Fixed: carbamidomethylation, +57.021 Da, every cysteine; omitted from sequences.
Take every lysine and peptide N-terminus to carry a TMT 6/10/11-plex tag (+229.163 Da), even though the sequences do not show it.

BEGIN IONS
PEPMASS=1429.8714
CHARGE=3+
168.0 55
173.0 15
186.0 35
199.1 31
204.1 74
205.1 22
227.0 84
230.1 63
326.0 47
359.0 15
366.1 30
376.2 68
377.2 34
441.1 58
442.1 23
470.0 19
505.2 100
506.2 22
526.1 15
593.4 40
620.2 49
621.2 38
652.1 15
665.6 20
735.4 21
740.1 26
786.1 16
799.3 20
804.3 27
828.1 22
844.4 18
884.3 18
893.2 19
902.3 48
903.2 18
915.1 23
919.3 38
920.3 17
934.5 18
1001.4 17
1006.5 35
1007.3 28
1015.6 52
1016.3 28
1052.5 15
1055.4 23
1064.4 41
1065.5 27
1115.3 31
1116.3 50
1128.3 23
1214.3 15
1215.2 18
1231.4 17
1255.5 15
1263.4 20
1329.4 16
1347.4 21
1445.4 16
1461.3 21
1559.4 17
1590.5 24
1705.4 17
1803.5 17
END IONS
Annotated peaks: 376.2: y1 +K, 505.2: y2 +E, 620.2: y3 +D, 735.4: y4 +D, 902.3: y5 +S(ph), 893.2: y13^2, 1001.4: b6, 1115.3: b7 +N, 804.3: y5-H3PO4, 884.3: y5-H2O, 919.3: y6-H3PO4, 1128.3: y7-NH3, 1329.4: y9-H3PO4, 1559.4: y11-H3PO4, 844.4: y13-H3PO4^2, 506.2: y2+i, 903.2: y5+i, 920.3: y6-H3PO4+i
Candidates:
  FSEM(ox)M(ox)NNM(ox)GGDEDVDLPEVDGADDDS(ph)QDS(ph)DDEK	0.99
Formula: C158[13C]8H255N39[15N]2O81P2S3
Monoisotopic mass: 4286.5941 Da
Precursor error: -0.4 ppm
Matched intensity: 29%
Backbone bonds with an ion: 8 of 32
Neutral mass: 4286.592 Da
Stretches of unproven order: F1-N6, M8-D20, G21-D28

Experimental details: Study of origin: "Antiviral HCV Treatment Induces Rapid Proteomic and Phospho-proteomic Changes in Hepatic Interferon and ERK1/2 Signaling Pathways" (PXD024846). Taxonomy: Homo sapiens. The sample: material: liver biopsy; clinical group: chronic hepatitis C virus infection; treatment: before and after direct-acting antiviral therapy mixed in TMT plex. Data were collected on Orbitrap Fusion. Fragment masses are of low resolution, good to about 0.5 m/z.